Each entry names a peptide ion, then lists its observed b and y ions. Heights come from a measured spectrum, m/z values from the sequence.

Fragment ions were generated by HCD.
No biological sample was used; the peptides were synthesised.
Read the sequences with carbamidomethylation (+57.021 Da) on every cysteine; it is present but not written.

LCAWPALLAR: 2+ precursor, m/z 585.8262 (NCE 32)
175.119, 50 = y1
246.156, 20 = y2
274.122, 280 = b2
320.711, 30 = y6++
345.159, 300 = b3
359.240, 20 = y3
413.750, 20 = y7++
472.324, 20 = y4
531.238, 30 = b4
543.361, 40 = y5
640.414, 999 = y6
826.493, 230 = y7
897.531, 480 = y8
1057.561, 30 = y9

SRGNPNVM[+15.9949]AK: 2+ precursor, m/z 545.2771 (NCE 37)
147.113, 474 = y1
218.150, 535 = y2
244.140, 81 = b2
256.632, 61 = b5++
313.654, 565 = b6++
363.188, 394 = b7++
365.185, 202 = y3
415.205, 434 = b4
436.706, 71 = b8++
464.254, 40 = y4
512.258, 50 = b5
626.300, 999 = b6
675.349, 91 = y6
725.369, 767 = b7
846.414, 50 = y8
872.404, 172 = b8
943.441, 91 = b9

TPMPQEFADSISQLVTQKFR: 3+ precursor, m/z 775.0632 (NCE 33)
175.119, 200 = y1
199.108, 440 = b2
322.187, 200 = y2
330.148, 230 = b3
340.198, 120 = y5++
389.732, 110 = y6++
446.274, 100 = y7++
450.282, 170 = y3
510.303, 30 = y8++
553.819, 250 = y9++
555.260, 80 = b5
578.341, 220 = y4
653.878, 70 = y11++
679.389, 949 = y5
684.302, 150 = b6
711.391, 100 = y12++
746.910, 100 = y13++
778.457, 999 = y6
820.444, 180 = y14++
831.371, 120 = b7
884.965, 250 = y15++
891.541, 569 = y7
902.408, 90 = b8
948.994, 160 = y16++
997.521, 879 = y17++
1017.435, 230 = b9
1019.600, 370 = y8
1063.041, 150 = y18++
1104.467, 310 = b10
1106.632, 749 = y9
1219.716, 90 = y10
1306.748, 140 = y11
1421.775, 80 = y12
1492.812, 60 = y13

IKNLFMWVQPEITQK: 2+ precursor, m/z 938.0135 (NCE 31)
147.113, 70 = y1
242.186, 200 = b2
275.171, 100 = y2
356.229, 250 = b3
376.219, 330 = y3
469.313, 110 = b4
489.303, 130 = y4
616.382, 180 = b5
715.398, 999 = y6
747.422, 190 = b6
843.457, 270 = y7
881.471, 170 = y14++
933.502, 160 = b7
942.525, 400 = y8
1032.570, 250 = b8
1128.605, 679 = y9
1160.629, 260 = b9
1259.645, 539 = y10
1386.724, 50 = b11
1406.714, 410 = y11
1499.808, 30 = b12
1519.798, 120 = y12
1600.856, 20 = b13
1633.841, 180 = y13

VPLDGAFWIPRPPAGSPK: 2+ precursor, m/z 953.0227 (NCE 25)
197.128, 40 = b2
244.166, 90 = y2
310.213, 30 = b3
425.239, 80 = b4
553.298, 110 = b6
653.362, 130 = y7
676.877, 30 = y12++
700.366, 130 = b7
740.907, 350 = y14++
798.420, 90 = y15++
886.446, 170 = b8
903.489, 330 = y17++
906.516, 999 = y9
999.530, 350 = b9
1019.600, 320 = y10
1205.679, 290 = y11
1252.684, 40 = b11
1352.747, 190 = y12
1480.806, 100 = y14
1661.880, 40 = b16
1708.917, 40 = y16

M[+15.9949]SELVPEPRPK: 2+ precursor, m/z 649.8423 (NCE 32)
235.075, 210 = b2
244.166, 10 = y2
362.211, 20 = y6++
364.117, 280 = b3
477.201, 250 = b4
497.319, 290 = y4
576.270, 60 = b5
626.362, 20 = y5
723.415, 999 = y6
822.483, 180 = y7
935.567, 110 = y8
1064.610, 50 = y9
1151.642, 20 = y10

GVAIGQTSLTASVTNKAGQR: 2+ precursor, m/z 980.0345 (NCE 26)
175.119, 91 = y1
228.134, 527 = b3
341.218, 109 = b4
360.199, 91 = y3
431.236, 145 = y4
526.298, 91 = b6
627.346, 127 = b7
673.374, 145 = y6
714.378, 127 = b8
717.389, 91 = y14++
774.422, 472 = y7
781.418, 145 = y15++
809.929, 981 = y16++
827.462, 218 = b9
866.471, 999 = y17++
873.490, 291 = y8
901.990, 890 = y18++
960.522, 654 = y9
1031.559, 599 = y10
1132.607, 726 = y11
1245.691, 309 = y12
1332.723, 563 = y13
1433.771, 563 = y14
1618.851, 218 = y16

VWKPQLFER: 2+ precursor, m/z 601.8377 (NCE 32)
175.119, 50 = y1
286.155, 130 = b2
395.216, 60 = y6++
450.261, 20 = b7++
451.230, 20 = y3
459.264, 210 = y7++
552.303, 20 = y8++
564.314, 20 = y4
692.373, 30 = y5
789.425, 999 = y6
917.520, 190 = y7
1103.600, 10 = y8

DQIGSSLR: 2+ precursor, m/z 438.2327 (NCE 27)
175.119, 50 = y1
244.093, 759 = b2
288.203, 30 = y2
357.177, 40 = b3
375.235, 40 = y3
462.267, 80 = y4
519.289, 999 = y5
632.373, 759 = y6

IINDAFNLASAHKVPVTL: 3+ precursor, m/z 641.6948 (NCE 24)
227.175, 230 = b2
233.150, 50 = y2
341.218, 30 = b3
429.271, 130 = y4
456.245, 20 = b4
528.339, 10 = y5
625.367, 30 = y12++
656.434, 10 = y6
698.901, 80 = y13++
734.420, 80 = y14++
747.907, 10 = b14++
791.933, 120 = y15++
793.493, 20 = y7
845.967, 20 = b16++
848.954, 999 = y16++
905.497, 120 = y17++
951.562, 20 = y9
1022.599, 20 = y10